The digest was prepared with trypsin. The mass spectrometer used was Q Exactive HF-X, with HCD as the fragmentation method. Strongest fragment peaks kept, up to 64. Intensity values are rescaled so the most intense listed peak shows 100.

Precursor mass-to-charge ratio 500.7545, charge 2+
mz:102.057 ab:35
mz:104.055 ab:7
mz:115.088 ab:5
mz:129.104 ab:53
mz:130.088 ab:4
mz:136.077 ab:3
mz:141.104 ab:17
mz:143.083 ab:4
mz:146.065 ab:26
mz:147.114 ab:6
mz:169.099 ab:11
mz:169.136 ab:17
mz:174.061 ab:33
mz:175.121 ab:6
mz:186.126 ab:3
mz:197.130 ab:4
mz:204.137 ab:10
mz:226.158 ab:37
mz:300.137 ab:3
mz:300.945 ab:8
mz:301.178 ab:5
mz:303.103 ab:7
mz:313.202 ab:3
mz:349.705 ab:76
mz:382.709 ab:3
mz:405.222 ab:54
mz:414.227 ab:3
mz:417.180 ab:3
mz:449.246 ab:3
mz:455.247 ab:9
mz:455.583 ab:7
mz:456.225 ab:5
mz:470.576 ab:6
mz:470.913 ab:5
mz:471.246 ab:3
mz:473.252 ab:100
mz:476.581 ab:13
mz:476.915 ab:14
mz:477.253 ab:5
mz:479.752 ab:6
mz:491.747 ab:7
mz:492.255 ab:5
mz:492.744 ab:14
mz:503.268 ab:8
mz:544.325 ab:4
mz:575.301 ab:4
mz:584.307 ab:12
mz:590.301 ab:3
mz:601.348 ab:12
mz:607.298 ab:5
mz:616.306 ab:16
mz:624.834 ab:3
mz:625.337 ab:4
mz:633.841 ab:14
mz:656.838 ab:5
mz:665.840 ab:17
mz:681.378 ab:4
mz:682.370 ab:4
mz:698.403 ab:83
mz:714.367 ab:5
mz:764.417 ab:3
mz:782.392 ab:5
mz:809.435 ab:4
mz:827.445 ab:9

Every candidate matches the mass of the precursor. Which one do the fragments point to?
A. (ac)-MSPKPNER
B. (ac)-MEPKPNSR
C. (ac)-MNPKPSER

Candidate B.

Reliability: firm, 99%
Explained peaks: {"175.121": "y1", "473.252": "y4", "601.348": "y5", "301.178": "y5(2+)", "698.403": "y6", "349.705": "y6(2+)", "827.445": "y7", "414.227": "y7(2+)", "174.061": "b1", "303.103": "b2", "456.225": "y4-17", "681.378": "y6-17", "809.435": "y7-18", "405.222": "y7-18(2+)", "607.298": "b5-18", "146.065": "a1", "491.747": "precursor-18(2+)", "226.158": "int(PK)", "102.057": "immonium E", "104.055": "immonium M"}